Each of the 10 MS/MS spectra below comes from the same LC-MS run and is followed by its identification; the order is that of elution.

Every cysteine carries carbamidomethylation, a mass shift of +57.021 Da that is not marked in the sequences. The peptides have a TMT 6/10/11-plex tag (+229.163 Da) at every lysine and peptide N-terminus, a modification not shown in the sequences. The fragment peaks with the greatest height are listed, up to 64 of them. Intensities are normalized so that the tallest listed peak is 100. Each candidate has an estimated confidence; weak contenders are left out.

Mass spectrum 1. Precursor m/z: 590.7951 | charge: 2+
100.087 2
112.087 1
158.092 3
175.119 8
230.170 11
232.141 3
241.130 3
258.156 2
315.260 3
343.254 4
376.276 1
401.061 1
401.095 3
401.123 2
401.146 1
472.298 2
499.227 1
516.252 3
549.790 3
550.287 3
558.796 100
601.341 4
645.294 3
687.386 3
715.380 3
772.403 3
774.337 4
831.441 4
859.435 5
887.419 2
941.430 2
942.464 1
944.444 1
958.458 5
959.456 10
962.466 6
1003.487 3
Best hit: IEENGSM[Oxidation]R [99%]
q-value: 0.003
Assignments:
  175.119 y1
  343.254 b1
  472.298 b2
  601.341 b3
  715.380 b4
  772.403 b5
  859.435 b6
  158.092 y1-NH3
  258.156 y2-CH4SO
  516.252 y5-CH4SO
  645.294 y6-CH4SO
  774.337 y7-CH4SO
  315.260 a1
  687.386 a4
  831.441 a6
  558.796 parent-CH4SO++
  112.087 Imm-R-NH3
  230.170 intact tag

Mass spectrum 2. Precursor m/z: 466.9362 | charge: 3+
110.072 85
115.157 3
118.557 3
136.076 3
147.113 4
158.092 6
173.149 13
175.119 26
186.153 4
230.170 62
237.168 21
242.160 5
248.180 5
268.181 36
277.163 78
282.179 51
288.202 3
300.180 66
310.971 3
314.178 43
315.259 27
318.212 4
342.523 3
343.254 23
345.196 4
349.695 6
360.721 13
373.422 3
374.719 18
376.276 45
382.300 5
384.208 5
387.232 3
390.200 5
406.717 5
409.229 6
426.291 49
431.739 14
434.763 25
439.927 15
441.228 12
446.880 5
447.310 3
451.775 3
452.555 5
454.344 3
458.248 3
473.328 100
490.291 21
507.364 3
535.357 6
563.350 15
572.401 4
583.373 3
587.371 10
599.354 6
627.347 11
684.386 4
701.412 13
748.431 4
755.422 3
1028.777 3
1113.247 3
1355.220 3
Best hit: IM[Oxidation]HANNPK [99%]
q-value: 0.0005
Assignments:
  376.276 y1
  473.328 y2
  237.168 y2++
  587.371 y3
  701.412 y4
  343.254 b1
  490.291 b2
  627.347 b3
  314.178 b3++
  349.695 b4++
  406.717 b5++
  684.386 y4-NH3
  755.422 y5-NH3
  426.291 b2-CH4SO
  563.350 b3-CH4SO
  748.431 b5-CH4SO
  315.259 a1
  599.354 a3
  110.072 Imm-H
  230.170 intact tag

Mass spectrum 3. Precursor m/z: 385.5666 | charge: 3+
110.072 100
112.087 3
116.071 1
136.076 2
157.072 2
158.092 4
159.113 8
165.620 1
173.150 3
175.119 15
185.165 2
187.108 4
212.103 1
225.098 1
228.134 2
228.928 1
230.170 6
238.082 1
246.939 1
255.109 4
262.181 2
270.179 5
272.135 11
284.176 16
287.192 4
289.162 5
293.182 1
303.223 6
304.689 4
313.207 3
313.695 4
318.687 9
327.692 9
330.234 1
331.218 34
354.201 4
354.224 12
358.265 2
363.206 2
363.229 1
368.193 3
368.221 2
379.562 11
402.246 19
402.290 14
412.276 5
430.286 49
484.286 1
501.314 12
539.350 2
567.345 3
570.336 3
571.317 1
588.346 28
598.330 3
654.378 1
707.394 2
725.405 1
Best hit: TVHSVINR [90%]; else TVHSVLNR [10%]
Leucine and isoleucine cannot be told apart here.
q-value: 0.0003
Assignments (best match):
  175.119 y1
  289.162 y2
  402.246 y3
  501.314 y4
  588.346 y5
  725.405 y6
  363.206 y6++
  331.218 b1
  430.286 b2
  567.345 b3
  284.176 b3++
  654.378 b4
  327.692 b4++
  158.092 y1-NH3
  272.135 y2-NH3
  484.286 y4-NH3
  570.336 y5-H2O
  571.317 y5-NH3
  707.394 y6-H2O
  354.201 y6-H2O++
  412.276 b2-H2O
  318.687 b4-H2O++
  368.221 b5-H2O++
  303.223 a1
  402.290 a2
  539.350 a3
  379.562 parent-H2O+++
  159.113 internal SV-CO
  187.108 internal SV
  225.098 internal HS
  228.134 internal IN
  110.072 Imm-H
  112.087 Imm-R-NH3
  230.170 intact tag

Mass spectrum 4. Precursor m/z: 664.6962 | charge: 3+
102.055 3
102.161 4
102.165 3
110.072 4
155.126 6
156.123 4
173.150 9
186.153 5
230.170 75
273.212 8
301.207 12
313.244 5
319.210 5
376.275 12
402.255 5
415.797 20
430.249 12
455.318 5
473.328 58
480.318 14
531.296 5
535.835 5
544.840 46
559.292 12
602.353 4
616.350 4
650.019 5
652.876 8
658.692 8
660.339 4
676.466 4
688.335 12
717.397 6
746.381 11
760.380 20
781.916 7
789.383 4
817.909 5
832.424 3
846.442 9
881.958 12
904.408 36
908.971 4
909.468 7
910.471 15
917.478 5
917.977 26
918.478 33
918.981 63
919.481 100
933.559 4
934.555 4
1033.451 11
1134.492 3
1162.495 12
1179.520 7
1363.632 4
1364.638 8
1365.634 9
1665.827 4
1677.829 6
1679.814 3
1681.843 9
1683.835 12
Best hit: AEEETDEEKPK [99%]
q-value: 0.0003
Protein's organism: Rattus norvegicus
Assignments:
  376.275 y1
  473.328 y2
  415.797 y3++
  480.318 y4++
  544.840 y5++
  602.353 y6++
  652.876 y7++
  717.397 y8++
  781.916 y9++
  846.442 y10++
  301.207 b1
  430.249 b2
  559.292 b3
  688.335 b4
  789.383 b5
  904.408 b6
  1033.451 b7
  1162.495 b8
  760.380 b9++
  455.318 y2-H2O
  535.835 y5-H2O++
  273.212 a1
  402.255 a2
  531.296 a3
  660.339 a4
  1134.492 a8
  658.692 parent-H2O+++
  616.350 internal EEK
  102.055 Imm-E
  230.170 intact tag

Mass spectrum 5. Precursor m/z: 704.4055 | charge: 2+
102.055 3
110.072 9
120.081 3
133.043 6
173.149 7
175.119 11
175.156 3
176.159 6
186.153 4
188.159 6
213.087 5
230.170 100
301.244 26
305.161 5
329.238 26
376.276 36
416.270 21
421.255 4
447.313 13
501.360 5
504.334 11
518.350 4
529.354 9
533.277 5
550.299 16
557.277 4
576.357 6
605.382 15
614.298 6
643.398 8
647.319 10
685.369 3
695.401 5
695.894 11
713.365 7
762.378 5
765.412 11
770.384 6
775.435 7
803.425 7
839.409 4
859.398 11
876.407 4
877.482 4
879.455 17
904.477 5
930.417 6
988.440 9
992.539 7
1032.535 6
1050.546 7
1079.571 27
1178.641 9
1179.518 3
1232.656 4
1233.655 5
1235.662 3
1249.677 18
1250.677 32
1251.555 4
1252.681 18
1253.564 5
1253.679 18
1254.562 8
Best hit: VSLNCTQK [99%]
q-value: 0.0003
Protein's organism: Rattus norvegicus
Assignments:
  376.276 y1
  504.334 y2
  605.382 y3
  765.412 y4
  879.455 y5
  992.539 y6
  1079.571 y7
  329.238 b1
  416.270 b2
  529.354 b3
  643.398 b4
  803.425 b5
  904.477 b6
  1032.535 b7
  301.244 a1
  501.360 a3
  775.435 a5
  695.401 parent-H2O++
  695.894 parent-NH3++
  133.043 Imm-C(cam)
  230.170 intact tag

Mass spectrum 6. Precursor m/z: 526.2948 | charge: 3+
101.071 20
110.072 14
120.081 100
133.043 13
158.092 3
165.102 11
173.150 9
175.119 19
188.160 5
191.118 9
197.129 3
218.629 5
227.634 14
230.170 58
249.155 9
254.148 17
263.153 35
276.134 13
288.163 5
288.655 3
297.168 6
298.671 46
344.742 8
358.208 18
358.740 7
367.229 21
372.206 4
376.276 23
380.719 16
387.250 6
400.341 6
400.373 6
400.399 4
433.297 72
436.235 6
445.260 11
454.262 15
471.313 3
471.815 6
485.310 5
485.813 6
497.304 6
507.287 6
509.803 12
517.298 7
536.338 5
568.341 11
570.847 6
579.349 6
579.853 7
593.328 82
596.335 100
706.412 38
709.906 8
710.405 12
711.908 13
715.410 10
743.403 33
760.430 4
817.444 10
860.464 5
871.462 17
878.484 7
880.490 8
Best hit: HSAAFQLCGK [99%]
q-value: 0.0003
Protein's organism: Rattus norvegicus
Assignments:
  376.276 y1
  433.297 y2
  593.328 y3
  297.168 y3++
  706.412 y4
  367.229 b1
  454.262 b2
  227.634 b2++
  263.153 b3++
  596.335 b4
  298.671 b4++
  743.403 b5
  372.206 b5++
  871.462 b6
  436.235 b6++
  288.655 y3-NH3++
  817.444 y5-NH3
  218.629 b2-H2O++
  507.287 b3-H2O
  254.148 b3-H2O++
  497.304 a3
  568.341 a4
  715.410 a5
  276.134 internal FQ
  101.071 Imm-Q
  110.072 Imm-H
  120.081 Imm-F
  133.043 Imm-C(cam)
  230.170 intact tag

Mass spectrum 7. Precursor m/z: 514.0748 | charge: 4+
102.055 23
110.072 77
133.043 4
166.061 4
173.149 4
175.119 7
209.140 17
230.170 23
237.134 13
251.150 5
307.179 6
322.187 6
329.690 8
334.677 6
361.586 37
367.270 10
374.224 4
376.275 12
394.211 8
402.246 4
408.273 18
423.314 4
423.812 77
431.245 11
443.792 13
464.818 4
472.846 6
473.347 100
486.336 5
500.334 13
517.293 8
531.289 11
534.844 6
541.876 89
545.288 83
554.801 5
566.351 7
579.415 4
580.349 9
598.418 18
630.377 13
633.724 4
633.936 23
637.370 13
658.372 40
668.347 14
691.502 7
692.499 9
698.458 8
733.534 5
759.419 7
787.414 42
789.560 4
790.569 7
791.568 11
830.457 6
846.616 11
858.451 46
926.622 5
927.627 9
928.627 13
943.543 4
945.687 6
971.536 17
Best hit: GSGNLEAIHVIKK [99%]
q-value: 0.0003
Protein's organism: Rattus norvegicus
Assignments:
  376.275 y1
  733.534 y2
  367.270 y2++
  846.616 y3
  423.812 y3++
  945.687 y4
  473.347 y4++
  541.876 y5++
  361.586 y5+++
  598.418 y6++
  633.936 y7++
  698.458 y8++
  374.224 b2
  431.245 b3
  545.288 b4
  658.372 b5
  787.414 b6
  858.451 b7
  971.536 b8
  554.801 b9++
  517.293 a4
  630.377 a5
  759.419 a6
  830.457 a7
  943.543 a8
  209.140 internal HV-CO
  237.134 internal HV
  251.150 internal IH
  322.187 internal AIH
  102.055 Imm-E
  110.072 Imm-H
  230.170 intact tag

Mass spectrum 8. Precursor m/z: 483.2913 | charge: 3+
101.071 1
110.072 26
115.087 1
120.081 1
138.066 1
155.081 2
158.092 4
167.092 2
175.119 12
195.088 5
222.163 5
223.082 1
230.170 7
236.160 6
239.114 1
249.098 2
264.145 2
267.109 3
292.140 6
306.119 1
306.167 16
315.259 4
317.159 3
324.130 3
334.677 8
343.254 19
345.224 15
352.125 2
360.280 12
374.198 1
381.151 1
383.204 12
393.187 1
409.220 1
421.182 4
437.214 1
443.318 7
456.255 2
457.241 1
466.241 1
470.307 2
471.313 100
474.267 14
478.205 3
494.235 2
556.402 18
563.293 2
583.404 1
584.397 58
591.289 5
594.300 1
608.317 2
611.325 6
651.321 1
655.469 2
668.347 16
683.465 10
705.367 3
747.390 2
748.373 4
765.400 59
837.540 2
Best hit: LQLVPGHEGLR [99%]
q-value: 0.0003
Protein's organism: Rattus norvegicus
Assignments:
  175.119 y1
  345.224 y3
  474.267 y4
  611.325 y5
  306.167 y5++
  668.347 y6
  334.677 y6++
  765.400 y7
  383.204 y7++
  343.254 b1
  471.313 b2
  584.397 b3
  683.465 b4
  837.540 b6
  158.092 y1-NH3
  456.255 y4-H2O
  457.241 y4-NH3
  594.300 y5-NH3
  651.321 y6-NH3
  747.390 y7-H2O
  748.373 y7-NH3
  374.198 y7-H2O++
  315.259 a1
  443.318 a2
  556.402 a3
  655.469 a4
  155.081 internal PG
  167.092 internal GH-CO
  195.088 internal GH
  239.114 internal HE-CO
  249.098 internal HE-H2O
  267.109 internal HE
  292.140 internal PGH
  306.119 internal GHE-H2O
  324.130 internal GHE
  381.151 internal GHEG
  421.182 internal PGHE
  437.214 internal HEGL
  478.205 internal PGHEG
  591.289 internal PGHEGL
  101.071 Imm-Q
  110.072 Imm-H
  230.170 intact tag

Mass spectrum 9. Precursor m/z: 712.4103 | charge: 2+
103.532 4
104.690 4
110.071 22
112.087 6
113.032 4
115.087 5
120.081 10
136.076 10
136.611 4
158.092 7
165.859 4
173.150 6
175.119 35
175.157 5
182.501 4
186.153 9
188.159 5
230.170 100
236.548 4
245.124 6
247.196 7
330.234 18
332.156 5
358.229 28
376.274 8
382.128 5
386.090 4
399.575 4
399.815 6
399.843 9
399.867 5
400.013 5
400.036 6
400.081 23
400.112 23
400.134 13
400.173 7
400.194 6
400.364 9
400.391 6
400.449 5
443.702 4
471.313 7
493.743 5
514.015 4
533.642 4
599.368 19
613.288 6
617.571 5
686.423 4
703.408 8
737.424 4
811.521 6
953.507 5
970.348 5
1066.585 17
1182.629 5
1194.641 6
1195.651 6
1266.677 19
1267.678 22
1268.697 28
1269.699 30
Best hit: QLQLVTYSSR [95%]
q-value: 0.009
Protein's organism: Rattus norvegicus
Assignments:
  175.119 y1
  613.288 y5
  953.507 y8
  1066.585 y9
  358.229 b1
  471.313 b2
  599.368 b3
  811.521 b5
  158.092 y1-NH3
  245.124 y2-NH3
  332.156 y3-NH3
  330.234 a1
  703.408 parent-H2O++
  112.087 Imm-R-NH3
  136.076 Imm-Y
  230.170 intact tag

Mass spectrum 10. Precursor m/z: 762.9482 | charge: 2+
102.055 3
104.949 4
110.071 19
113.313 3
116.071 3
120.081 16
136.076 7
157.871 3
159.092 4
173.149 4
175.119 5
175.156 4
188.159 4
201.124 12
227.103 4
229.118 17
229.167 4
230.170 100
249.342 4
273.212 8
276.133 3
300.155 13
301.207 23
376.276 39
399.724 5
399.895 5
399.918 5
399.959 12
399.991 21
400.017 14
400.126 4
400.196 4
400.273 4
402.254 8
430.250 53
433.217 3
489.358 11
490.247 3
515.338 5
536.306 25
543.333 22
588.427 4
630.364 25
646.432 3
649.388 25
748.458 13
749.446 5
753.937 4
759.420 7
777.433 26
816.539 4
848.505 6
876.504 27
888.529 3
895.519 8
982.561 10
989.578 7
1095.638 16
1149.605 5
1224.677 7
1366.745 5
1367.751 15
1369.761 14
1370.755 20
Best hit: AEISFVLCK [99%]
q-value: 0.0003
Protein's organism: Rattus norvegicus
Assignments:
  376.276 y1
  536.306 y2
  649.388 y3
  748.458 y4
  895.519 y5
  982.561 y6
  1095.638 y7
  1224.677 y8
  301.207 b1
  430.250 b2
  543.333 b3
  630.364 b4
  777.433 b5
  876.504 b6
  989.578 b7
  1149.605 b8
  759.420 b5-H2O
  273.212 a1
  402.254 a2
  515.338 a3
  848.505 a6
  753.937 parent-H2O++
  201.124 internal IS
  102.055 Imm-E
  120.081 Imm-F
  230.170 intact tag

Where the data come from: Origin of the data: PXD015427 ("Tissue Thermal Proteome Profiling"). organism=Rattus norvegicus. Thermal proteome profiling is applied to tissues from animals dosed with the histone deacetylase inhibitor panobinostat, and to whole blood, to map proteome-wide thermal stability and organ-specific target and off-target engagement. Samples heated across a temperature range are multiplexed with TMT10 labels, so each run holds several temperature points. Heated tissue or blood lysates processed with modified SP3, trypsin digestion, TMT10 labelling; shotgun LC-MS/MS on Q Exactive and Orbitrap Fusion Lumos. Proteins were cut into peptides with trypsin. Fragmentation | HCD.